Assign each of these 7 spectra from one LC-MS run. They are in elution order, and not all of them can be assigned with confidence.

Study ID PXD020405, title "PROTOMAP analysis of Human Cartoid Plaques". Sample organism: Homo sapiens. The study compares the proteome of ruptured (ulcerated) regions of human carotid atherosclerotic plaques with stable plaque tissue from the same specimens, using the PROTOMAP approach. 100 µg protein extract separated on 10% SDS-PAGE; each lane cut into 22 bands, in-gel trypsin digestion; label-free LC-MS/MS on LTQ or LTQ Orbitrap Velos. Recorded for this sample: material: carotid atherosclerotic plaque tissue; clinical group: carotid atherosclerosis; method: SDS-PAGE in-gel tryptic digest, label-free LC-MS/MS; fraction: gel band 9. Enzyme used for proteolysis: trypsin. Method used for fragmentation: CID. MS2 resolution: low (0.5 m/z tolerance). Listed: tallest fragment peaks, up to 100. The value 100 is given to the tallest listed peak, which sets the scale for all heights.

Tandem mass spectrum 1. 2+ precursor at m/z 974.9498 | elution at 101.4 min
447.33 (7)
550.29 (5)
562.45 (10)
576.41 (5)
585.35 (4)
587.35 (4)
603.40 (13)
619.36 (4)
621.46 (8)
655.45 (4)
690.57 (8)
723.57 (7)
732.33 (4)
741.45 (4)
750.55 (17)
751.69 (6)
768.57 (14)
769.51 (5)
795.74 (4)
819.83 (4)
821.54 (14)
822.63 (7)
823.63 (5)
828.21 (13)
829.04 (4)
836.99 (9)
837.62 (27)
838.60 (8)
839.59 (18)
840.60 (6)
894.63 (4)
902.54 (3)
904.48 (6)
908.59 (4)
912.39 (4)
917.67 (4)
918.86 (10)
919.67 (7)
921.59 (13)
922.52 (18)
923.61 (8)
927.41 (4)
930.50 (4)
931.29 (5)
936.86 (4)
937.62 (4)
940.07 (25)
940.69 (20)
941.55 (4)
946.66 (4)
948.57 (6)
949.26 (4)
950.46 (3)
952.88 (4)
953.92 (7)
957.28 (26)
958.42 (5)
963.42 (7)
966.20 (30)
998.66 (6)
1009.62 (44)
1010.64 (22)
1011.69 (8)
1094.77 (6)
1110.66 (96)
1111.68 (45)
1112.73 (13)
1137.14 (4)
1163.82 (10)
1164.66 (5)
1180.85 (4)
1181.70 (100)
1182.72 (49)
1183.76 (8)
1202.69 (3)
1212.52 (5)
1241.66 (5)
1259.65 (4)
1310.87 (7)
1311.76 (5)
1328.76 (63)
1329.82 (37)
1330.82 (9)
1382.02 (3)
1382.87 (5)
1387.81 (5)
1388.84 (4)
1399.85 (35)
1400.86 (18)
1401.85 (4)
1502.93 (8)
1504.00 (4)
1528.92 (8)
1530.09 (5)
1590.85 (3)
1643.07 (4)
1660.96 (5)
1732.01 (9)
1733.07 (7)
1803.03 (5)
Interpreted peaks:
- 447.33: y5
- 562.45: y6
- 690.57: y7
- 837.62: y8
- 1009.62: y9
- 1110.66: y10
- 1181.70: y11
- 1328.76: y12
- 1399.85: y13
- 1528.92: y14
- 836.99: y16++
- 918.86: y17++
- 550.29: b5
- 621.46: b6
- 768.57: b7
- 839.59: b8
- 940.69: b9
- 1259.65: b11
- 1387.81: b12
- 1502.93: b13
- 1660.96: b15
- 1732.01: b16
- 1803.03: b17
- 1382.87: y13-NH3
- 828.21: y16-H2O++
- 603.40: b6-H2O
- 750.55: b7-H2O
- 821.54: b8-H2O
- 922.52: b9-H2O
- 1094.77: b10-H2O
- 1241.66: b11-H2O
- 966.20: precursor-H2O++
- 751.69: b7-H2O iso1
- 769.51: b7 iso1
- 822.63: b8-H2O iso1
- 838.60: y8 iso1
- 840.60: b8 iso1
- 923.61: b9-H2O iso1
- 941.55: b9 iso1
- 1010.64: y9 iso1
- 1111.68: y10 iso1
- 1182.72: y11 iso1
- 1329.82: y12 iso1
- 1388.84: b12 iso1
- 1400.86: y13 iso1
- 1504.00: b13 iso1
- 1530.09: y14 iso1
- 1733.07: b16 iso1
Matches:
1. LYGSEAFATD(+57.02)FQDSAAAK (fair)

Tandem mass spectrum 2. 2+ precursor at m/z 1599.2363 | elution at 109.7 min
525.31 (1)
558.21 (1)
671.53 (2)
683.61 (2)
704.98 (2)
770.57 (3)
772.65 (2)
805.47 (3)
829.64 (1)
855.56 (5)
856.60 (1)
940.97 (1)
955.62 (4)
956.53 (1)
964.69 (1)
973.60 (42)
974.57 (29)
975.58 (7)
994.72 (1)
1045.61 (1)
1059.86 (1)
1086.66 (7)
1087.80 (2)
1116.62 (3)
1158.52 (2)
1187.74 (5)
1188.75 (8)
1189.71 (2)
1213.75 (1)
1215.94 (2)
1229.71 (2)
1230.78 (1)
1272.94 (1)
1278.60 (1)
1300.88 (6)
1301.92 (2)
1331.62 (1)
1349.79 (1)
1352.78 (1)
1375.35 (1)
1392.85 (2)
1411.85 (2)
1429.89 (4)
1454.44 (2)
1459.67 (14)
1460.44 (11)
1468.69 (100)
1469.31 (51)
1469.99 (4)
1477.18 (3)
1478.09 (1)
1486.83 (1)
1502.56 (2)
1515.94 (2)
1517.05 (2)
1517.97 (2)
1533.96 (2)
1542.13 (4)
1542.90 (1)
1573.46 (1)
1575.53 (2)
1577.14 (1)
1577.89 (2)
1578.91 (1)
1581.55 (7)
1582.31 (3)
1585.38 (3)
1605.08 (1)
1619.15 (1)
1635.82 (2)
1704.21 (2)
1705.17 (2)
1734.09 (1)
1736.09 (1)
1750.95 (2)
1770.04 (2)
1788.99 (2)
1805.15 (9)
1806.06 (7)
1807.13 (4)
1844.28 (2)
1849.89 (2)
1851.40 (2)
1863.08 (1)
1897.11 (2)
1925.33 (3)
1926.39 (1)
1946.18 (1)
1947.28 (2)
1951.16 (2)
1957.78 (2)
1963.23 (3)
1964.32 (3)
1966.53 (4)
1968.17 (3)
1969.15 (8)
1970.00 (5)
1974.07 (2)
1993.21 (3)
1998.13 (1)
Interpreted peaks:
- 805.47: y7
- 973.60: y9
- 1086.66: y10
- 1187.74: y11
- 1300.88: y12
- 1429.89: y13
- 1517.05: y14
- 1969.15: y18
- 1468.69: y28++
- 1116.62: b11
- 1392.85: b13
- 955.62: y9-H2O
- 1951.16: y18-H2O
- 1459.67: y28-H2O++
- 1750.95: b17-H2O
- 974.57: y9 iso1
- 1087.80: y10 iso1
- 1301.92: y12 iso1
- 1517.97: y14 iso1
- 1970.00: y18 iso1
Matches:
1. NFPPSQDASGDLYTTSSQ(+0.98)LTLPATQC(+57.02)PDGK (fair)

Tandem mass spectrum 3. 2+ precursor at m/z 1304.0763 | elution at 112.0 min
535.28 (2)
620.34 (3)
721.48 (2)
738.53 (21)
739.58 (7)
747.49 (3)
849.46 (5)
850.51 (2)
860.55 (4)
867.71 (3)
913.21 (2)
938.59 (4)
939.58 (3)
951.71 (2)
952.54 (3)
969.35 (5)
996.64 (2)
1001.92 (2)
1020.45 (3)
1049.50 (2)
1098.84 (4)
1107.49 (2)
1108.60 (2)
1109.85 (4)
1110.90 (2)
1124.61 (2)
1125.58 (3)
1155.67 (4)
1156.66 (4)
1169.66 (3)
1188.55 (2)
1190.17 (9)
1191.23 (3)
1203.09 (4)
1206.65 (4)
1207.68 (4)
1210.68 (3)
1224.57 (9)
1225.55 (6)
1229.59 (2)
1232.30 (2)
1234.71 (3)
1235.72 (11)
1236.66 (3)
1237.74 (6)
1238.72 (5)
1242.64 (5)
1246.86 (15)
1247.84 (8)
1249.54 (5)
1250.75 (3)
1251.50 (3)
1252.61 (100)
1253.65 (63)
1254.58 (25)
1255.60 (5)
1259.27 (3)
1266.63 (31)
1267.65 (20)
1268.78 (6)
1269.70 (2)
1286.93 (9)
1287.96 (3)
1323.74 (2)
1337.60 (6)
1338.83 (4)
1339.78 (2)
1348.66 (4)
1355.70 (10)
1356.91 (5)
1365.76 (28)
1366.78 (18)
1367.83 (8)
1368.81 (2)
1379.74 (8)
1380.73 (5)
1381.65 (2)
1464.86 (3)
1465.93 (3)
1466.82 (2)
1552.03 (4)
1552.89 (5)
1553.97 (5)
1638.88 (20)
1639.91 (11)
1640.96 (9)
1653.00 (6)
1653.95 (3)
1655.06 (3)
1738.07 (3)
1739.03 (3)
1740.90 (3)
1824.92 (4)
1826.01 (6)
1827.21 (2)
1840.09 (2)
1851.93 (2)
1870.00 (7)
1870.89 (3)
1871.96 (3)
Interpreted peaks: none made
Matches: not identified

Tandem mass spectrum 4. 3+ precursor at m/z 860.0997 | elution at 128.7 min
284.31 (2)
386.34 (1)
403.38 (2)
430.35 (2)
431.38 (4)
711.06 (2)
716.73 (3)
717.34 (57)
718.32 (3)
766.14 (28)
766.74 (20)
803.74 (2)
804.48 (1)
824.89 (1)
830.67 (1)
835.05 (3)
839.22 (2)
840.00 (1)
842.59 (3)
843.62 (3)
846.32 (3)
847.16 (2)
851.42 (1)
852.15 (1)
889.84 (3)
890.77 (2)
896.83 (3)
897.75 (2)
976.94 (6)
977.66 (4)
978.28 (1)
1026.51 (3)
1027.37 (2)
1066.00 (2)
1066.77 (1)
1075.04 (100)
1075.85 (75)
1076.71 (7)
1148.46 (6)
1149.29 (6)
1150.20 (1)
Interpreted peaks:
- 896.83: y16++
- 716.73: y19+++
- 766.14: y20+++
- 284.31: b3
- 431.38: b4
Matches:
1. GLLFPVC(+57.02)TPLPVEGELC(+71.04)HDPASR (speculative)

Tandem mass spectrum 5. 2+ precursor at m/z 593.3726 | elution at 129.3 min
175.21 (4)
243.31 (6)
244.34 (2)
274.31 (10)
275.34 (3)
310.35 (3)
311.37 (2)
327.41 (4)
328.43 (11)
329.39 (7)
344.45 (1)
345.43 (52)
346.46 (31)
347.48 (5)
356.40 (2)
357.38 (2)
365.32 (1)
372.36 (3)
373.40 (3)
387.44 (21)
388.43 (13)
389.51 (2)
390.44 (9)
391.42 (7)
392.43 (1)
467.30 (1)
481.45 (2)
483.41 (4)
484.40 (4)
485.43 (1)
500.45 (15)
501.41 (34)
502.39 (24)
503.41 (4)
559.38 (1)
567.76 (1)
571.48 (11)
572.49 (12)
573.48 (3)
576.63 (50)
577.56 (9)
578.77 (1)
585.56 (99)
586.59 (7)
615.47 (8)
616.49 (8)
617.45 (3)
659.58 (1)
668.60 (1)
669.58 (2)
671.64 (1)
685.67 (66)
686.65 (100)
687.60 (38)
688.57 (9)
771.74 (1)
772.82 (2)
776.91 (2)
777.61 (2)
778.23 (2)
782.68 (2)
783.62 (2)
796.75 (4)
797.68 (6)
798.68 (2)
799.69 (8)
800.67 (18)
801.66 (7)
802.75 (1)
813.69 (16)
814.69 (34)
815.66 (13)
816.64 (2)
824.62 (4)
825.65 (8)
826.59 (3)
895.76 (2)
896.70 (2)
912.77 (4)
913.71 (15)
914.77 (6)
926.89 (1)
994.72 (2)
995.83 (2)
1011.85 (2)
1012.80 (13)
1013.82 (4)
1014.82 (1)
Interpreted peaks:
- 175.21: y1
- 274.31: y2
- 387.44: y3
- 500.45: y4
- 685.67: y6
- 327.41: b3
- 501.41: b5
- 572.49: b6
- 686.65: b7
- 799.69: b8
- 912.77: b9
- 1011.85: b10
- 310.35: b3-NH3
- 484.40: b5-NH3
- 485.43: b5-NH3 iso1
- 573.48: b6 iso1
- 687.60: b7 iso1
Matches:
1. K(+14.02)AISSANLLVR (good)
Taxon: Homo sapiens

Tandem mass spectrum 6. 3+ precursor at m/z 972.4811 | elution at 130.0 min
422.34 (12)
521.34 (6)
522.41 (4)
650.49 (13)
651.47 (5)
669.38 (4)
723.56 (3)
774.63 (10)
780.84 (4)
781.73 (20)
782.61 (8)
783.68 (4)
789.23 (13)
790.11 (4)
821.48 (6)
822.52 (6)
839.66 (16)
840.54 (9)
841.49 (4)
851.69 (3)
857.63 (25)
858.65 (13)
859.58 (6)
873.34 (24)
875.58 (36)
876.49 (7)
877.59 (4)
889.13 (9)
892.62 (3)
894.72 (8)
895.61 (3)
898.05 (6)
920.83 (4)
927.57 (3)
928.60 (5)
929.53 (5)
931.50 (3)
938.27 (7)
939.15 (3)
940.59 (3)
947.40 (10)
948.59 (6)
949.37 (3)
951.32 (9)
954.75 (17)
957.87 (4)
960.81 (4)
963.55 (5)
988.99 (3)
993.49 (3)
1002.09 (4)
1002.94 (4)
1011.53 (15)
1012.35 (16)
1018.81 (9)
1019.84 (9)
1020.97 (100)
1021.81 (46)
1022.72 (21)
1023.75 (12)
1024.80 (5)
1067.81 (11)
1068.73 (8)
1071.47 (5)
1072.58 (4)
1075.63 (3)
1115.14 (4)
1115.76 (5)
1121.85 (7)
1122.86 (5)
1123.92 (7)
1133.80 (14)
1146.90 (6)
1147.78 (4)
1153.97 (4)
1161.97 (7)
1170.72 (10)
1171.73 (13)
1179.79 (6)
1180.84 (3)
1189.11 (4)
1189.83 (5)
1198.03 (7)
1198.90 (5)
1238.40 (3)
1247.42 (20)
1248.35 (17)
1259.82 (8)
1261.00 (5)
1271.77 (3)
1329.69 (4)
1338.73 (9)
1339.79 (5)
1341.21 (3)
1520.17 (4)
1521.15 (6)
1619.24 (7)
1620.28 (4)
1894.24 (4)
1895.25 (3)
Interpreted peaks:
- 422.34: y3
- 650.49: y5
- 781.73: y6
- 894.72: y7
- 1022.72: y9
- 1121.85: y10
- 789.23: y15++
- 873.34: y17++
- 1020.97: y20++
- 1071.47: y21++
- 1171.73: b12
- 1133.80: b24++
- 889.13: b19-H2O++
- 651.47: y5 iso1
- 782.61: y6 iso1
- 895.61: y7 iso1
- 1023.75: y9 iso1
- 1122.86: y10 iso1
Matches:
1. SVADGQ(+0.98)ESTPPTPAPTSGIVGALMEVM(+15.99)QK (fair)
2. SVADGQESTPPTPAPTSGIVGALMEVM(+15.99)QK isolated at M+1 (speculative)
Taxon: Homo sapiens

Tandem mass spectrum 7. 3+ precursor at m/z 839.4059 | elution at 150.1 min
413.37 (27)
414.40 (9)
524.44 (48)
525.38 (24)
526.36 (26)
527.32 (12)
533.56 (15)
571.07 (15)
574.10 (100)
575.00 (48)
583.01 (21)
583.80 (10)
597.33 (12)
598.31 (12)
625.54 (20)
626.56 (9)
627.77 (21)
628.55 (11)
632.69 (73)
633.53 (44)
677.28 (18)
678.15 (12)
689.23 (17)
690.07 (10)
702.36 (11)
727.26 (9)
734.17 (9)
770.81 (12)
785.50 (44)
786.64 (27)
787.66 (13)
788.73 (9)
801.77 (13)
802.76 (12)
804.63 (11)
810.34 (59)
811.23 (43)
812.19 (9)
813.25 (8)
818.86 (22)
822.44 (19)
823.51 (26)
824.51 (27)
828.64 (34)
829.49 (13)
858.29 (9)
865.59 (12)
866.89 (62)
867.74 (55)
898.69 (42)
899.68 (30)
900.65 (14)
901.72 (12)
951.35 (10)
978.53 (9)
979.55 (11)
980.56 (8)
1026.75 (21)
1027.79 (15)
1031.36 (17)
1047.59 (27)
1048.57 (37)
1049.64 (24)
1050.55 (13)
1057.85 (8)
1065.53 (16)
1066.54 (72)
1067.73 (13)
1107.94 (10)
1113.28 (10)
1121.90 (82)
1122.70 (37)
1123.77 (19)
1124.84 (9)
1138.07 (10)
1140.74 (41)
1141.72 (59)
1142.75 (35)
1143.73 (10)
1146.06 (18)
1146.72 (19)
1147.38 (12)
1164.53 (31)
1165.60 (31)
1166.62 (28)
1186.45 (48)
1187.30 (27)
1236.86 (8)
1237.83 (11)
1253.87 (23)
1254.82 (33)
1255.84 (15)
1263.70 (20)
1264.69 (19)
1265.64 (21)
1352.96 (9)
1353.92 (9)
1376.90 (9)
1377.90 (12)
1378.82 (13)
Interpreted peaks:
- 413.37: y3
- 526.36: y4
- 625.54: y5
- 785.50: y6
- 898.69: y7
- 1026.75: y8
- 1140.74: y9
- 1253.87: y10
- 627.77: y10++
- 1352.96: y11
- 677.28: y11++
- 702.36: b6
- 978.53: b8
- 1065.53: b9
- 1164.53: b10
- 583.01: b10++
- 1263.70: b11
- 632.69: b11++
- 689.23: b12++
- 810.34: b14++
- 866.89: b15++
- 574.10: b10-H2O++
- 414.40: y3 iso1
- 527.32: y4 iso1
- 626.56: y5 iso1
- 786.64: y6 iso1
- 899.68: y7 iso1
- 1027.79: y8 iso1
- 1264.69: b11 iso1
- 1353.92: y11 iso1
Matches:
1. M(+15.99)PC(+57.02)AED(-18.01)YLSVVLNQLC(+57.02)VLHEK (tentative)
2. M(+15.99)PC(+57.02)AEDYLS(-18.01)VVLNQLC(+57.02)VLHEK (speculative)
3. M(+15.99)PC(+57.02)AE(-18.01)DYLSVVLNQLC(+57.02)VLHEK (speculative)
Taxon: Homo sapiens